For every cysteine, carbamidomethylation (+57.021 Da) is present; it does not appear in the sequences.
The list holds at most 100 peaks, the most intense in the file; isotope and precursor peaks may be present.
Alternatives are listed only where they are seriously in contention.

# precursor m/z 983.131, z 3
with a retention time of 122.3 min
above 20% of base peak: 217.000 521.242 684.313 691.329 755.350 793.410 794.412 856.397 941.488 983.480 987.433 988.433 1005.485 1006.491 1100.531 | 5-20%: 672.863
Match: TATYSYYAVPVAGSSDTLLMTAYMTNR - 0.60; alternatively something else - 0.40
What each peak is: 521.242 is y4, 684.313 is y5, 755.350 is y6, 856.397 is y7, 987.433 is y8, 988.433 is y8 13C, 1005.485 is y19-NH3++, 1100.531 is y9

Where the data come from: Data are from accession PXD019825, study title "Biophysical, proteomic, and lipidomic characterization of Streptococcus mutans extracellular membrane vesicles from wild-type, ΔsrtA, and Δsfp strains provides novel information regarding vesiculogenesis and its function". The biological material was derived from Streptococcus mutans serotype C. The sample: material: cytoplasmic membrane; medium: Terleckyj defined medium; genotype: sfp deletion. Digestion was done with trypsin. Note that the instrument was Q Exactive HF.